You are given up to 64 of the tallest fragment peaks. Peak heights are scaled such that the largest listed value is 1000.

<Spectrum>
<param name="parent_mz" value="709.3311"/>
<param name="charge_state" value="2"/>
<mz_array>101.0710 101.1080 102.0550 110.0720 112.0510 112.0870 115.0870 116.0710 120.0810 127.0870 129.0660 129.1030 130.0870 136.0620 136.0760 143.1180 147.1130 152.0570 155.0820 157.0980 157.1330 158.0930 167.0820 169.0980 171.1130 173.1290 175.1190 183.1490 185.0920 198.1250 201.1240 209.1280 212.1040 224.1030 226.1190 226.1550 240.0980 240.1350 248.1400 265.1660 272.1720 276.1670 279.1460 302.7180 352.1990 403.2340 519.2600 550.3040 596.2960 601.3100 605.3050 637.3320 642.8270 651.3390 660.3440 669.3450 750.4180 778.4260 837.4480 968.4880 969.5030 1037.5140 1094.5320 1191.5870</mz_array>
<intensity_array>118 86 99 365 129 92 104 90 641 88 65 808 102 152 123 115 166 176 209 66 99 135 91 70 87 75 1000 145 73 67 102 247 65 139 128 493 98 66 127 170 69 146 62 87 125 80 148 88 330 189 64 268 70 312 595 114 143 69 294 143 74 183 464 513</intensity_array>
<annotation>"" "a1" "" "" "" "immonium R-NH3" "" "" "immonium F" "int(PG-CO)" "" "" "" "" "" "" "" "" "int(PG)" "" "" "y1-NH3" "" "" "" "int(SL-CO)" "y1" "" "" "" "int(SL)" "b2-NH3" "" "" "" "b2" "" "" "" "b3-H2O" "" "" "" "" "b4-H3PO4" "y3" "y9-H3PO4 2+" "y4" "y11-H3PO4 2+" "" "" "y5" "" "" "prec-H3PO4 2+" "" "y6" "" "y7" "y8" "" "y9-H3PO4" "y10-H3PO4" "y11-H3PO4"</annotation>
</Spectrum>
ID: KPGS[Phospho]MSLSFLDR (99%)
Theoretical neutral mass: 1416.6473 Da; Explained intensity: 56%; Bond coverage: 8 of 11; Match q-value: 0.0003; From protein: KH domain-containing protein (NCU05266, Q7S859); Taxon: Neurospora crassa; Precursor neutral mass: 1416.648 Da; Residues whose order the peaks leave open: K1-P2, G3-S4, L10-D11

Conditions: Species: Neurospora crassa. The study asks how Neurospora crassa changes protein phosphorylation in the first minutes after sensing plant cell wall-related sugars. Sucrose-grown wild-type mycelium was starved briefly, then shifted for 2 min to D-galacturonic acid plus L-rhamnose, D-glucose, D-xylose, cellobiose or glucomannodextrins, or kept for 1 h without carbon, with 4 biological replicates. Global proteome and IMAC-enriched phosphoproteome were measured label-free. Sample conditions: strain: FGSC 2489; genotype: wild type; medium: Vogel's salts, pre-grown on 2% sucrose; treatment: D-glucose; dose: 2 mM; time: 2 minute; extract: IMAC phosphopeptide enrichment. For digestion, trypsin was used. Data were collected on Q Exactive.